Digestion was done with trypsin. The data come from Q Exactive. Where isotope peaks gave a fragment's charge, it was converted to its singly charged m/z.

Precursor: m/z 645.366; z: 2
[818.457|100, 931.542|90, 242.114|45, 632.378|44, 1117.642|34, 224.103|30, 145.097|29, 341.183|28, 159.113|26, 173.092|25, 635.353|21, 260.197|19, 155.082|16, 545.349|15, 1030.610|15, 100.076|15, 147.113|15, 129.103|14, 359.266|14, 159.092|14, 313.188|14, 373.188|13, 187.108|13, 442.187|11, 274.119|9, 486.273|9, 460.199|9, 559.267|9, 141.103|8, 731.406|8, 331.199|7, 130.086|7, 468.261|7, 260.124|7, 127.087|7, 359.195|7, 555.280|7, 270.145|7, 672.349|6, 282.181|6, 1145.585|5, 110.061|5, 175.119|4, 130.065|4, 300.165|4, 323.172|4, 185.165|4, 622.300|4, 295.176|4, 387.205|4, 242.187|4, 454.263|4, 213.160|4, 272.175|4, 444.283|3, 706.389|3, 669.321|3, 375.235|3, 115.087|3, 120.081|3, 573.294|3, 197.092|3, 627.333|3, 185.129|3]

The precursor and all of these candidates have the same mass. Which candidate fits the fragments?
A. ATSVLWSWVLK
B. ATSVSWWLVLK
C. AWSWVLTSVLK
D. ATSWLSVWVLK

Answer: A

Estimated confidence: high
Peaks accounted for:
y6 818.457
y7 931.542
b3-H2O 242.114
y5 632.378
y9 1117.642
a2 145.097
b4-H2O 341.183
int(SV-CO) 159.113
b2 173.092
y2 260.197
b2-H2O 155.082
y4 545.349
y8 1030.610
y1 147.113
y1-H2O 129.103
y3 359.266
imm. W 159.092
int(SWV) 373.188
int(SV) 187.108
int(WSW-H2O) 442.187
int(WS) 274.119
int(SVLW) 486.273
int(WSW) 460.199
int(WSWV) 559.267
a4 331.199
y1-NH3 130.086
b3 260.124
b4 359.195
int(VL-CO) 185.165
int(LWS) 387.205
y2-H2O 242.187
b5-H2O 454.263
int(VL) 213.160